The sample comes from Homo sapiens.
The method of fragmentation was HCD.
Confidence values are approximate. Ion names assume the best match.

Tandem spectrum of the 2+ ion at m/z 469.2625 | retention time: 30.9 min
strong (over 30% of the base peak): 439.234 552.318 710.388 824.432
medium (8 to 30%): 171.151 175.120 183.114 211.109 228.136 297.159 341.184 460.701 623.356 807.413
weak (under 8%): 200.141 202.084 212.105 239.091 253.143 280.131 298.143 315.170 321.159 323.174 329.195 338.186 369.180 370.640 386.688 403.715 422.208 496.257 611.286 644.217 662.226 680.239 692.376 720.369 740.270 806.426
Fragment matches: [(710.388, "y6+"), (552.318, "y4+"), (824.432, "y7+"), (439.234, "y3+"), (623.356, "y5+"), (228.136, "b2+"), (211.109, "b2-NH3+"), (175.120, "y1+"), (807.413, "y7-NH3+"), (297.159, "b3-H2O+"), (338.186, "y2+"), (806.426, "y7-H2O+"), (369.180, "b4-NH3+"), (200.141, "a2+"), (692.376, "y6-H2O+"), (315.170, "b3+"), (422.208, "y3-NH3+"), (321.159, "y2-NH3+"), (298.143, "b3-NH3+"), (202.084, "internal NS"), (403.715, "y7-H2O++")]
Call: LNSAITYR 0.99
Molecular formula: C41H68N12O13 | Error: +8.1 ppm | Bonds covered: 7 of 7 | Protein match: Cadherin-related family member 5 (CDHR5, Q9HBB8) | Residues: 395-402 | Taxon: Homo sapiens | Observed mass: 936.510 Da | Order not shown by the fragments: none